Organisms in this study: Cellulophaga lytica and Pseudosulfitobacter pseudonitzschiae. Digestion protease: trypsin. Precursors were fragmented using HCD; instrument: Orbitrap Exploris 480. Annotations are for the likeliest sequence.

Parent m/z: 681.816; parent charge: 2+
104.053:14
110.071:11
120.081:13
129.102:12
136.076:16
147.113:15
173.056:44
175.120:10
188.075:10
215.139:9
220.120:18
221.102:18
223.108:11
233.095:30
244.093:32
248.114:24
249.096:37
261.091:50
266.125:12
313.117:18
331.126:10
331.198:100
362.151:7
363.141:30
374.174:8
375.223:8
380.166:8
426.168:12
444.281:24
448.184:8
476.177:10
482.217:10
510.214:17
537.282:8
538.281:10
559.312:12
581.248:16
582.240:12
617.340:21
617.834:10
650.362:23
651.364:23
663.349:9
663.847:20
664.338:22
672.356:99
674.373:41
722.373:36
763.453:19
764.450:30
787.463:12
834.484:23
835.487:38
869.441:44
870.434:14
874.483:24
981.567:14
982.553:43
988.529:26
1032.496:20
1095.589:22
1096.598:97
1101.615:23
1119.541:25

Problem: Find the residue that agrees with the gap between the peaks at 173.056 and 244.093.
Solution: Here the gap is 71.037, a match for alanine (A) with its residue mass of 71.037.

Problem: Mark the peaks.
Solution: 147.113 y1 +K, 331.198 y3 +PS, 444.281 y4 +I, 559.312 y5 +D, 722.373 y6 +Y, 869.441 y7 +F, 1032.496 y8 +Y, 1119.541 y9 +S, 173.056 b2 +DG, 244.093 b3 +A, 331.126 b4 +S, 129.102 y1-H2O, 313.117 b4-H2O, 476.177 b5-H2O, 426.168 int(FYD), 120.081 imm(F), 136.076 imm(Y)

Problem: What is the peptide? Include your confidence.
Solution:
* DGASYFYDIPSK | high, 99%
Likely also present: QHNFAILNFTR [z=2] - 175.120 y1, 266.125 b2, 380.166 b3, 537.282 y4, 650.362 y5, 834.484 y7, 1095.589 y9